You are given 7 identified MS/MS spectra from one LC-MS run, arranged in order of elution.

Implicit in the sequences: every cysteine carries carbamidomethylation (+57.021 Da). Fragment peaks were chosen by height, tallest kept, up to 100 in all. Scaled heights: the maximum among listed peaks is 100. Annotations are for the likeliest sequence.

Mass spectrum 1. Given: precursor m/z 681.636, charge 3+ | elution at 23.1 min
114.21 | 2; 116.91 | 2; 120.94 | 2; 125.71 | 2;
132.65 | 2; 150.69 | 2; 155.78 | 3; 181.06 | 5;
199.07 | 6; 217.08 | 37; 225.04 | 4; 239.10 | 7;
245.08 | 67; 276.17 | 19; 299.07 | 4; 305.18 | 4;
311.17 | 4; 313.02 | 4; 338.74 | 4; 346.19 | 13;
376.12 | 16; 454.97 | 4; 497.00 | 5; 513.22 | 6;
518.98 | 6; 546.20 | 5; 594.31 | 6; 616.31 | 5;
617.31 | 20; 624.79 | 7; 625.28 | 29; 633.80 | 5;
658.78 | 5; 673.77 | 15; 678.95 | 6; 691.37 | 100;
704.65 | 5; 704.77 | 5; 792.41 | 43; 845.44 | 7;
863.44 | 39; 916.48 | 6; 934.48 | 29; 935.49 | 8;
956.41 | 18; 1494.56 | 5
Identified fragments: {"y(3)+ +GTK": 305.18, "y(6)+ +STT": 594.31, "y(7)+ +P": 691.37, "y(7)++": 346.19, "y(8)+ +T": 792.41, "y(9)+ +A": 863.44, "y(10)+ +A": 934.48, "b(2)+ +DE": 245.08, "b(3)+ +M": 376.12, "y(9)-H2O+": 845.44, "y(10)-H2O+": 916.48, "a(2)+": 217.08}
Call: DEMSESGQSSAAATPSTTGTK
ID confidence: 0.90
Other candidates: n/a
Modified residues: none
Explained intensity: 61%
Bond coverage: 8 of 20
Organism: Homo sapiens

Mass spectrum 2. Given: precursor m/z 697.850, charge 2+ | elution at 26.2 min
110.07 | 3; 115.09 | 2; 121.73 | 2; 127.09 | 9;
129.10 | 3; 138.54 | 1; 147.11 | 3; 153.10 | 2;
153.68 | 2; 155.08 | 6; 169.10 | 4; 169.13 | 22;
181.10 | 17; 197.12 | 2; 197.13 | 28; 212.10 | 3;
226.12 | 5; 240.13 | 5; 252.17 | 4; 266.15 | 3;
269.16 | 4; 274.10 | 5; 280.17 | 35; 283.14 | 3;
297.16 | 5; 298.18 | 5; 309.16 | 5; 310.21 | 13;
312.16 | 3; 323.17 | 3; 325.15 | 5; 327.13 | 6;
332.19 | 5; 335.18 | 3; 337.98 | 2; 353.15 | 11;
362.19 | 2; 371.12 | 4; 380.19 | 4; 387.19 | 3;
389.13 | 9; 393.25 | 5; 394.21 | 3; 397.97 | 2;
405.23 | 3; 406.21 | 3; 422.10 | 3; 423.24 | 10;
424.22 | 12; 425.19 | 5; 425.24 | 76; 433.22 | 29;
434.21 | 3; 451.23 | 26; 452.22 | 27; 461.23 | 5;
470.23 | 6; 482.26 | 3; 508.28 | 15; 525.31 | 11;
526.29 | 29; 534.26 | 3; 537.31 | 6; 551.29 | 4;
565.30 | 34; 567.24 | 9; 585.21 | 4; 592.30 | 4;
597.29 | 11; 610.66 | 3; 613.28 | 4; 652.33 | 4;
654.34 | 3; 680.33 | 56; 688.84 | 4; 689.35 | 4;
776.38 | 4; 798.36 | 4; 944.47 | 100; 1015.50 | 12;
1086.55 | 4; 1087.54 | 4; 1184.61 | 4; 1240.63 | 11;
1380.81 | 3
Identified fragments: {"y(1)+ +K": 147.11, "y(3)+ +GQ": 332.19, "y(4)+ +E": 461.23, "y(6)+ +EV": 689.35, "y(7)+ +S": 776.38, "y(9)+ +PA": 944.47, "y(10)+ +A": 1015.50, "y(11)+ +A": 1086.55, "y(12)++ +P": 592.30, "y(13)+ +G": 1240.63, "b(2)+ +GP": 155.08, "b(3)+ +G": 212.10, "b(4)+ +P": 309.16, "b(5)+ +A": 380.19, "b(6)+ +A": 451.23, "y(1)-H2O+": 129.10, "b(5)-H2O+": 362.19, "b(6)-H2O+": 433.22, "a(2)+": 127.09, "a(6)+": 423.24, "parent-H2O++": 688.84, "int(GPA)": 226.12, "int(PAA)": 240.13, "int(GPAA)": 297.16, "int(PGPA)": 323.17, "int(ASEV)": 387.19, "int(PGPAA)": 394.21, "int(PASEVE)": 613.28, "y(11)+ M+1": 1087.54}
Call: GPGPAAPASEVEGQK
ID confidence: 0.99
Other candidates: n/a
Modified residues: none
Explained intensity: 34%
Bond coverage: 10 of 14
Organism: Homo sapiens

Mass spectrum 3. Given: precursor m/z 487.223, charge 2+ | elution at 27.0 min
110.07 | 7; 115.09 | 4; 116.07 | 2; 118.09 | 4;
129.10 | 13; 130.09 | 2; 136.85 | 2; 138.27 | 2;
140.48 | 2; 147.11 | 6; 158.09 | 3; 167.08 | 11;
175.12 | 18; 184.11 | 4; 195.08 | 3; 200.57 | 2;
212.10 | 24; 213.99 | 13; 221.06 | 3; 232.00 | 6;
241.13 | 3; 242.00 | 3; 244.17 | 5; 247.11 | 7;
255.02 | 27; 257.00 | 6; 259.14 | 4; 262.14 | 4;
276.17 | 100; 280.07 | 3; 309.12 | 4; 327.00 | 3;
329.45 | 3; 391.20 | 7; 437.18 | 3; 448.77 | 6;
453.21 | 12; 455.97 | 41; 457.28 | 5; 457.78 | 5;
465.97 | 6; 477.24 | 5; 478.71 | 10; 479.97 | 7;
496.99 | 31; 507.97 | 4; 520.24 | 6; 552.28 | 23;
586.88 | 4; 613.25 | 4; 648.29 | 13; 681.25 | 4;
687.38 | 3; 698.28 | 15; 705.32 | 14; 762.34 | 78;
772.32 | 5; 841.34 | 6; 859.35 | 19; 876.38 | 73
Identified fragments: {"y(1)+ +R": 175.12, "y(2)+ +T": 276.17, "y(3)+ +D": 391.20, "y(4)+ +E": 520.24, "y(5)+ +Q": 648.29, "y(6)+ +G": 705.32, "y(7)+ +G": 762.34, "y(8)+ +N": 876.38, "b(2)+ +PN": 212.10, "b(7)+": 698.28, "y(1)-NH3+": 158.09, "y(2)-NH3+": 259.14, "y(8)-NH3+": 859.35, "b(2)-NH3+": 195.08, "b(4)-NH3+": 309.12, "b(5)-NH3+": 437.18, "b(7)-NH3+": 681.25, "a(2)+": 184.11, "a(3)+": 241.13, "parent-NH3++": 478.71}
Call: PNGGQEDTR
ID confidence: 0.99
Other candidates: n/a
Modified residues: none
Explained intensity: 57%
Bond coverage: 8 of 8
Organism: Homo sapiens

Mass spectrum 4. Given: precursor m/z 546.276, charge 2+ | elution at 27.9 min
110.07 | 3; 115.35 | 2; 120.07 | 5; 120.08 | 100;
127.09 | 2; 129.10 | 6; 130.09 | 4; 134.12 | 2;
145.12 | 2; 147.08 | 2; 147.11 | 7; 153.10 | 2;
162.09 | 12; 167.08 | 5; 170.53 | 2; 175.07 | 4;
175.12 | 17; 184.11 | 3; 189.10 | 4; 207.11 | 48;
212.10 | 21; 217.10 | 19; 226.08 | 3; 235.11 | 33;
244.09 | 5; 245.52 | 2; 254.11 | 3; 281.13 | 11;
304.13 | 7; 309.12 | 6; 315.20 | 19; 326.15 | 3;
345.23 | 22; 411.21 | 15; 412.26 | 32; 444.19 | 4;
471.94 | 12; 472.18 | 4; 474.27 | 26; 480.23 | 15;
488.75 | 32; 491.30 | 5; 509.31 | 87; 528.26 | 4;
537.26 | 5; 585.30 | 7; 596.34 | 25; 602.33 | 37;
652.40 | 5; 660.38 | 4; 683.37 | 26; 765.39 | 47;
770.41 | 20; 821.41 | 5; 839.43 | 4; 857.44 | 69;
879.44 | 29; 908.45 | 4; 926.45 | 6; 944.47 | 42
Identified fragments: {"y(1)+ +K": 147.11, "y(3)+ +PA": 315.20, "y(4)+ +P": 412.26, "y(5)+ +P": 509.31, "y(6)+ +S": 596.34, "y(7)+ +S": 683.37, "y(8)+ +S": 770.41, "y(9)+ +S": 857.44, "y(10)+ +S": 944.47, "b(2)+ +FS": 235.11, "y(1)-H2O+": 129.10, "y(1)-NH3+": 130.09, "y(9)-H2O+": 839.43, "y(10)-H2O+": 926.45, "b(2)-H2O+": 217.10, "b(3)-H2O+": 304.13, "a(2)+": 207.11, "parent-H2O++": 537.26, "int(SS-CO)": 147.08, "int(SS)": 175.07, "immonium F": 120.08}
Call: FSSSSSPPPAK
ID confidence: 0.99
Other candidates: n/a
Modified residues: none
Explained intensity: 59%
Bond coverage: 9 of 10
Organism: Homo sapiens

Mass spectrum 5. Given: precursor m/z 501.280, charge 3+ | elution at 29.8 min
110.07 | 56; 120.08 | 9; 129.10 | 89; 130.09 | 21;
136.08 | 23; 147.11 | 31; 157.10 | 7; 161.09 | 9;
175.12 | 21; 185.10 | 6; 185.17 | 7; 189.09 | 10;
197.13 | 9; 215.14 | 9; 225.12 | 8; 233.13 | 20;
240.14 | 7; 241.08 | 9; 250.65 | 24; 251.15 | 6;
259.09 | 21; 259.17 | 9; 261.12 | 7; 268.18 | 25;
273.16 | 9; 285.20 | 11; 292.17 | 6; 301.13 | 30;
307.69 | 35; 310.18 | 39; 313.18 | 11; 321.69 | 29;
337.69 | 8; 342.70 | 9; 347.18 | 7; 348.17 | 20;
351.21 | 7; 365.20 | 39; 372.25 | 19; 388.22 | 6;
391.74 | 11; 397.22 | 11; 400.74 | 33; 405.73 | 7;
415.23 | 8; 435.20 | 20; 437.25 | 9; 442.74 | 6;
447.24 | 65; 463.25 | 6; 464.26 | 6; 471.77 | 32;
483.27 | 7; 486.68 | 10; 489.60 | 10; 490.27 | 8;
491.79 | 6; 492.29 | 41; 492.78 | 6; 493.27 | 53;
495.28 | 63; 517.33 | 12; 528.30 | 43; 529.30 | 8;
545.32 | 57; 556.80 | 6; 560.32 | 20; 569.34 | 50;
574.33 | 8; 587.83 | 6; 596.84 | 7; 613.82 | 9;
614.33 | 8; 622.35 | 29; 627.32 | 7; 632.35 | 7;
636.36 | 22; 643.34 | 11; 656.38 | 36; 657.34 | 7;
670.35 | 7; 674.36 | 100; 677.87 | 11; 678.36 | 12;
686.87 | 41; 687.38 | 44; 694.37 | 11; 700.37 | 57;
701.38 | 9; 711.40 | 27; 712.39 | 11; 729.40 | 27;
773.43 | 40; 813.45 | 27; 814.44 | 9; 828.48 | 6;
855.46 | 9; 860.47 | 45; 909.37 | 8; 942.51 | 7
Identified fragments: {"y(1)+ +K": 147.11, "y(2)+ +Y": 310.18, "y(3)+ +H": 447.24, "y(4)+ +I": 560.32, "y(5)+ +N": 674.36, "y(5)++": 337.69, "y(6)+ +V": 773.43, "y(7)+ +S": 860.47, "y(11)++": 687.38, "b(2)+ +KR": 285.20, "b(4)+ +PY": 545.32, "b(4)++": 273.16, "b(5)++ +P": 321.69, "b(6)+ +S": 729.40, "b(6)++": 365.20, "b(7)+ +V": 828.48, "b(8)+ +N": 942.51, "b(8)++": 471.77, "b(9)++ +I": 528.30, "b(10)++ +H": 596.84, "b(11)++ +Y": 678.36, "y(1)-H2O+": 129.10, "y(1)-NH3+": 130.09, "y(2)-H2O+": 292.17, "y(5)-NH3+": 657.34, "b(2)-NH3+": 268.18, "b(5)-NH3++": 313.18, "b(6)-H2O+": 711.40, "b(7)-H2O++": 405.73, "b(8)-NH3++": 463.25, "b(10)-H2O++": 587.83, "a(4)+": 517.33, "parent-H2O+++": 495.28, "int(PY-CO)": 233.13, "int(IH)": 251.15, "int(PY)": 261.12, "int(HY)": 301.13, "int(VNIH)": 464.26, "immonium H": 110.07, "immonium Y": 136.08}
Call: KRPYPSVNIHYK
ID confidence: 0.90
Other candidates: n/a
Modified residues: none
Explained intensity: 55%
Bond coverage: 10 of 11
Organism: Homo sapiens

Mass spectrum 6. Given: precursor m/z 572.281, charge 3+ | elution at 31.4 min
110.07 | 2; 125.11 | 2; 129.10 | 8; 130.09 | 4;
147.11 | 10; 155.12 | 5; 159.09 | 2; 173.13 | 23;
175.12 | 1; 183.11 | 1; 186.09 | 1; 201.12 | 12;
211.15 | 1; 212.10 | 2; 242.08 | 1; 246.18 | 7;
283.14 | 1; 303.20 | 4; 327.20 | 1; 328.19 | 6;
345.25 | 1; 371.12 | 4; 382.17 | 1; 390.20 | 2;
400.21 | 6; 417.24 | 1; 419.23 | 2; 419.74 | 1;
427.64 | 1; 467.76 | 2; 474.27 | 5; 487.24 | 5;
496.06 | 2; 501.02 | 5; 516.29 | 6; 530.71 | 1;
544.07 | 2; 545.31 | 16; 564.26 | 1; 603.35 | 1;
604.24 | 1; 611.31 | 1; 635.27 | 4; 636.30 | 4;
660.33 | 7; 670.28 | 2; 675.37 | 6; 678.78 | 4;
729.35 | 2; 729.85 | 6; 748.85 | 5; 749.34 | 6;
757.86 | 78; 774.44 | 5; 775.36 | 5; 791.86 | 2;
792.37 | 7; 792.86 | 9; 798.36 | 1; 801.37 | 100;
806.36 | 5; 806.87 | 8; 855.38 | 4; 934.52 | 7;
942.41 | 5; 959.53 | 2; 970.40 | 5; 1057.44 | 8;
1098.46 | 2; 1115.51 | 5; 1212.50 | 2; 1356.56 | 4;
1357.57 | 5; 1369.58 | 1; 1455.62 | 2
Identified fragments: {"y(1)+ +K": 147.11, "y(2)+ +V": 246.18, "y(3)+ +G": 303.20, "y(4)+ +N": 417.24, "y(5)+ +G": 474.27, "y(6)+ +A": 545.31, "y(7)+ +D": 660.33, "y(8)+ +D": 775.36, "y(11)+ +PNE": 1115.51, "y(12)++ +R": 636.30, "y(13)++ +W": 729.35, "y(14)++ +G": 757.86, "y(15)++ +S": 801.37, "b(2)+ +LS": 201.12, "y(1)-H2O+": 129.10, "y(1)-NH3+": 130.09, "y(14)-H2O++": 748.85, "y(14)-NH3++": 749.34, "y(15)-H2O++": 792.37, "y(15)-NH3++": 792.86, "b(2)-H2O+": 183.11, "a(2)+": 173.13, "int(PN)": 212.10, "int(GWR)": 400.21, "int(SGWR)": 487.24, "immonium W": 159.09}
Call: LSGWRPNEDDAGNGVK
ID confidence: 0.99
Other candidates: n/a
Modified residues: none
Explained intensity: 70%
Bond coverage: 13 of 15
Organism: Homo sapiens

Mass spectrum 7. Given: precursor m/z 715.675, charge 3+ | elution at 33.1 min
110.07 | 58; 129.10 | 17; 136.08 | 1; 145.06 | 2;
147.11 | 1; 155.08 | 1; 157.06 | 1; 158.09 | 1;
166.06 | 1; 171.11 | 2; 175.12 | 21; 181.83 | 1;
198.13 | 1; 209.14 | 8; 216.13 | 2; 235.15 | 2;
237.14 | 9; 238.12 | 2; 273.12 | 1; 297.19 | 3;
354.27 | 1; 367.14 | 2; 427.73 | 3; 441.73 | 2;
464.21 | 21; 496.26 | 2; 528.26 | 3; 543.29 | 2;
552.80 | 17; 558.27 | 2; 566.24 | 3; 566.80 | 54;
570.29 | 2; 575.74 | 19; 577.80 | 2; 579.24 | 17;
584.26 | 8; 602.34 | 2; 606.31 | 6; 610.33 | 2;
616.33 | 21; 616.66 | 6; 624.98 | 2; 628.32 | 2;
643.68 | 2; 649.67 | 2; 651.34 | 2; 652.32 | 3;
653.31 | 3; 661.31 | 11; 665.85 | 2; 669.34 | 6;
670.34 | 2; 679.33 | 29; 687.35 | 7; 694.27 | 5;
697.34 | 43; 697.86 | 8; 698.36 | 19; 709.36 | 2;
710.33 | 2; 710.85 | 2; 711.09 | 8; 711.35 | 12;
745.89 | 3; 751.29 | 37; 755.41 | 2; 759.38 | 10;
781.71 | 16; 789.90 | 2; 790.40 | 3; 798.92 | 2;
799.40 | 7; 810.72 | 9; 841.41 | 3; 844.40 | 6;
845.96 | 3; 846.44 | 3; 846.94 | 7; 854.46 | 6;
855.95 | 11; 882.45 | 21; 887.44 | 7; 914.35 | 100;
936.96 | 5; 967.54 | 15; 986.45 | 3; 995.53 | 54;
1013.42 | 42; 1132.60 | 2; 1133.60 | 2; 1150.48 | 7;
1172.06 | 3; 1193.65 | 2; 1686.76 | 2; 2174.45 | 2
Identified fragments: {"y(1)+ +R": 175.12, "y(4)+ +SSD": 464.21, "y(5)+ +D": 579.24, "y(6)+ +D": 694.27, "y(7)+ +G": 751.29, "y(8)+ +Y": 914.35, "y(9)+ +V": 1013.42, "y(10)+ +H": 1150.48, "y(10)++": 575.74, "b(2)+ +SG": 145.06, "b(6)+": 558.27, "b(10)+": 882.45, "b(10)++": 441.73, "b(11)+ +I": 995.53, "b(12)+ +H": 1132.60, "b(12)++": 566.80, "b(13)++ +V": 616.33, "b(14)++ +Y": 697.86, "b(17)++ +GDD": 841.41, "y(1)-NH3+": 158.09, "y(2)-NH3+": 273.12, "a(10)+": 854.46, "a(11)+": 967.54, "int(PG)": 155.08, "int(GI)": 171.11, "int(HV-CO)": 209.14, "int(HV)": 237.14, "immonium H": 110.07, "immonium Y": 136.08}
Call: SGEGARPGGIIHVYGDDSSDR
ID confidence: 0.99
Other candidates: n/a
Modified residues: none
Explained intensity: 60%
Bond coverage: 11 of 20
Organism: Homo sapiens

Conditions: Material from Homo sapiens was analysed. The experiment used HCD for fragmentation.